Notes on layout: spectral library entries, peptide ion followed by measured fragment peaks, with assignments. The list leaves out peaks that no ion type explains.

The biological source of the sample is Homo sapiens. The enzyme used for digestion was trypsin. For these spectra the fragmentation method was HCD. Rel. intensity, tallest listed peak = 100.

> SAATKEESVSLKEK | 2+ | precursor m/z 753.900
129.102   100 = y1-H2O+ / 131.081   18 = a2+ / 147.112   12 = y1+ / 159.076   32 = b2+ / 230.113   26 = b3+ / 258.144   30 = y2-H2O+
276.154   31 = y2+ / 331.159   28 = b4+ / 404.249   25 = y3+ / 588.296   13 = b6+ / 588.825   22 = y10++ / 604.364   21 = y5+
639.351   19 = y11++ / 639.851   23 = y11++ iso1 / 674.869   27 = y12++ / 680.852   26 = b13++ / 717.337   13 = b7+ / 744.895   45 = prec-H2O++
745.397   47 = prec-H2O++ iso1 / 790.465   24 = y7+ / 903.440   9 = b9+ / 919.507   30 = y8+ / 1048.548   63 = y9+ / 1085.538   9 = b11-H2O+
1176.643   24 = y10+ / 1277.689   10 = y11+
Probability correct: 0.99